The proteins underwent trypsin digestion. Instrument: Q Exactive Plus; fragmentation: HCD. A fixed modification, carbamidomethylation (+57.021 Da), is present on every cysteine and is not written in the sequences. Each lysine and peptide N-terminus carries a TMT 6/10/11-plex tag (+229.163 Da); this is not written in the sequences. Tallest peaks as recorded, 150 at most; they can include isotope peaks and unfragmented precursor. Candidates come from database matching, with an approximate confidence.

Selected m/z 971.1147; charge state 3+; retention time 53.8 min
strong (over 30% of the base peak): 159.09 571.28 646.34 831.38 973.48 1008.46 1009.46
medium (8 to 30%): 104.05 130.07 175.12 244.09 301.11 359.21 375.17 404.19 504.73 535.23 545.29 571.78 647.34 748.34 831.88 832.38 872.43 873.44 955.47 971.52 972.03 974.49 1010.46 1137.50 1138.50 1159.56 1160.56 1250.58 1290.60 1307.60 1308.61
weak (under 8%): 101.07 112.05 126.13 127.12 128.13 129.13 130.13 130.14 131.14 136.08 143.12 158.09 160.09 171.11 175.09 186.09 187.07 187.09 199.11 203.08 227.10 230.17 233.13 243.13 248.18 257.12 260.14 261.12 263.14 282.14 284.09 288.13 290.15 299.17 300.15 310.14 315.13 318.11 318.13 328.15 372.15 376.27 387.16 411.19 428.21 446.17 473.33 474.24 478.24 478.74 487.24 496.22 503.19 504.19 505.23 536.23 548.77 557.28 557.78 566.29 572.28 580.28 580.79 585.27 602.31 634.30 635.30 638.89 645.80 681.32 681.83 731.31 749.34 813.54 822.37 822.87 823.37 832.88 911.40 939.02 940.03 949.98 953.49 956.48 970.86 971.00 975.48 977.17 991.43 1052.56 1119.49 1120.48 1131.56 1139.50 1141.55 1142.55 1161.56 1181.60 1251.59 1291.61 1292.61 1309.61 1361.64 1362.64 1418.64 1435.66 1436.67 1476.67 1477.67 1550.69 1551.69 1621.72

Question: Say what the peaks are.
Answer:
mz,ion
175.12,y1 +R
290.15,y2 +D
404.19,y3 +N
535.23,y4 +M
634.30,y5 +V
748.34,y6 +N
911.40,y7 +Y
1008.46,y8 +P
504.73,y8^2
1137.50,y9 +E
1250.58,y10 +L
1307.60,y11 +G
1435.66,y12 +Q
1550.69,y13 +D
1621.72,y14 +A
359.21,b1 +E
545.29,b2 +W
646.34,b3 +T
872.43,b5 +PE
973.48,b6 +T
1159.56,b7 +W
1290.60,b8 +M
1361.64,b9 +A
1476.67,b10 +D
158.09,y1-17
387.16,y3-17
731.31,y6-17
991.43,y8-17
496.22,y8-17^2
1119.49,y9-18
1418.64,y12-17
955.47,b6-18
1141.55,b7-18
1131.56,a7
143.12,int GL-28
171.11,int GL
175.09,int MA-28
186.09,int QG
187.07,int AD
199.11,int TP
203.08,int MA
227.10,int PE
233.13,int PY-28
243.13,int LE
244.09,int DQ
260.14,int WT-28
261.12,int PY
282.14,int GLE-18
288.13,int WT
299.17,int QGL
300.15,int GLE
301.11,int DQG
310.14,int TPE-18
315.13,int ADQ
318.11,int MAD
318.13,int WM
328.15,int TPE
372.15,int ADQG
375.17,int PYN
428.21,int QGLE
446.17,int MADQ
474.24,int PYNV
504.19,int WMAD
101.07,Q immonium
104.05,M immonium
136.08,Y immonium
159.09,W immonium
230.17,whole tag
126.13,reporter
127.12,reporter
128.13,reporter
129.13,reporter
130.13,reporter
130.14,reporter
131.14,reporter
160.09,W immonium iso1
505.23,y8^2 iso1
536.23,y4 iso1
635.30,y5 iso1
647.34,b3 iso1
749.34,y6 iso1
873.44,b5 iso1
956.48,b6-18 iso1
974.49,b6 iso1
975.48,b6 iso2
1009.46,y8 iso1
1010.46,y8 iso2
1120.48,y9-18 iso1
1138.50,y9 iso1
1139.50,y9 iso2
1142.55,b7-18 iso1
1160.56,b7 iso1
1161.56,b7 iso2
1251.59,y10 iso1
1291.61,b8 iso1
1292.61,b8 iso2
1308.61,y11 iso1
1309.61,y11 iso2
1362.64,b9 iso1
1436.67,y12 iso1
1477.67,b10 iso1
1551.69,y13 iso1

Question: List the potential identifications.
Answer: EWTPETWMADQGLEPYNVMNDR (confident)

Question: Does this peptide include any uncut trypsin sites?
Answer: No, none.

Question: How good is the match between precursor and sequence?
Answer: From the calculated m/z, 971.1125, an error of +2.3 ppm follows.